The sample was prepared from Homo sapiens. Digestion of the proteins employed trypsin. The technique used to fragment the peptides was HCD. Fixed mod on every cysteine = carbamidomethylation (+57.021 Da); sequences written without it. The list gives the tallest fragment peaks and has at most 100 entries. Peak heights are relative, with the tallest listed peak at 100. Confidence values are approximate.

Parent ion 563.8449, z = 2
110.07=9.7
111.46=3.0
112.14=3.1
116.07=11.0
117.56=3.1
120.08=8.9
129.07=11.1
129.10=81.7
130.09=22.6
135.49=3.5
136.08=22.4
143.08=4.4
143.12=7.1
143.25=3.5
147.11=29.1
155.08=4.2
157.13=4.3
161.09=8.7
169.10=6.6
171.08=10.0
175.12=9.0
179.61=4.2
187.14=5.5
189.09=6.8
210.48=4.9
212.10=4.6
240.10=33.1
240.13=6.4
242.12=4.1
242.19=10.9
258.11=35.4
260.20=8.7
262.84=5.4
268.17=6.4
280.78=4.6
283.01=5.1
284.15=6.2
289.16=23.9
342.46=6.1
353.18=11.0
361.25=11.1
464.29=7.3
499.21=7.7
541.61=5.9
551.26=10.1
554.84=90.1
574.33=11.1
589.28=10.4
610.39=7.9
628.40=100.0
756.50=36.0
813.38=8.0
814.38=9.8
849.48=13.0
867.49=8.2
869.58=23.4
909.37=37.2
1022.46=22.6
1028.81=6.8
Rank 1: Q[+0.9840]QIKPAVTIK
Confidence in the match: low
Lower-ranked matches: QQ[+0.9840]IKPAVTIK, very low
The peaks do not settle the modification site.
Protein match: COMM domain-containing protein 2 (COMMD2, Q86X83) | Organism: Homo sapiens | Neutral mass: 1125.675 Da
Peak identities for the leading candidate: 147.11 [y1] | 260.20 [y2] | 361.25 [y3] | 628.40 [y6] | 756.50 [y7] | 869.58 [y8] | 258.11 [b2] | 867.49 [b8] | 129.10 [y1-H2O] | 130.09 [y1-NH3] | 242.19 [y2-H2O] | 610.39 [y6-H2O] | 240.10 [b2-H2O] | 353.18 [b3-H2O] | 849.48 [b8-H2O] | 554.84 [p-H2O²⁺] | 169.10 [PA internal] | 268.17 [PAV internal]